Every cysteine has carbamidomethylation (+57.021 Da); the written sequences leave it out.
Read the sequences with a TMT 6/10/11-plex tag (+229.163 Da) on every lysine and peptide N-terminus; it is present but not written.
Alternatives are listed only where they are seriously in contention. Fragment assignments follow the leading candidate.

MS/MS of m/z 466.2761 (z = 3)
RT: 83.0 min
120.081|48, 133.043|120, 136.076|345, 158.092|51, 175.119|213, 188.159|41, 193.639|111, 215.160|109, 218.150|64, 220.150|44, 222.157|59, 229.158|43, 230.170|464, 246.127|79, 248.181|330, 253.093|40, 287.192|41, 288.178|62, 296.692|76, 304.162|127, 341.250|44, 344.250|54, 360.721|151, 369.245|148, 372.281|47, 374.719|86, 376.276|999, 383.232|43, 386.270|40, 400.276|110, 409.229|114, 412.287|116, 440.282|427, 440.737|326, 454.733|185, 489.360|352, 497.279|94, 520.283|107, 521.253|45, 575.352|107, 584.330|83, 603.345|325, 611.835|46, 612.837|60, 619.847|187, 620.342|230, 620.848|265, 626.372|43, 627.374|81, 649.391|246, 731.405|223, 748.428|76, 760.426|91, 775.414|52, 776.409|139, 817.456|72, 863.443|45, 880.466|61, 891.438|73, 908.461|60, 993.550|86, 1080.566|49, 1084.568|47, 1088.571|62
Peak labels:
133.043,imm(C(cam))
136.076,imm(Y)
193.639,b1^2
220.150,b2-H2O^2
229.158,b2^2
230.170,tag ion
374.719,b4^2
376.276,y1
386.270,b1
440.282,b2-NH3
454.733,b5^2
489.360,y2
603.345,b3-NH3
649.391,y3
731.405,b4-NH3
748.428,b4
760.426,y4-NH3
880.466,a5
891.438,b5-NH3
908.461,b5
Best candidate: RAYQCIK
Confidence: 99%
Other possibilities: none in contention
Modifications: only the fixed ones
Chemical formula: C56[13C]8H107N15[15N]2O15S
Monoisotopic mass: 1395.8062 Da
Bond coverage: 5 of 6
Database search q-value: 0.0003
Order taken from the database: Y3-Q4

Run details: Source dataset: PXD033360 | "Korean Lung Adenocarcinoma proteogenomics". Derived from Homo sapiens. Sample conditions: material: lung tissue; clinical group: never-smoker lung adenocarcinoma without EGFR or ALK alteration; extract: tryptic peptides, high-pH reversed-phase fraction, global proteome; fraction: 10. Digestion was done with trypsin. Acquisition details: instrument Q Exactive, fragmentation HCD.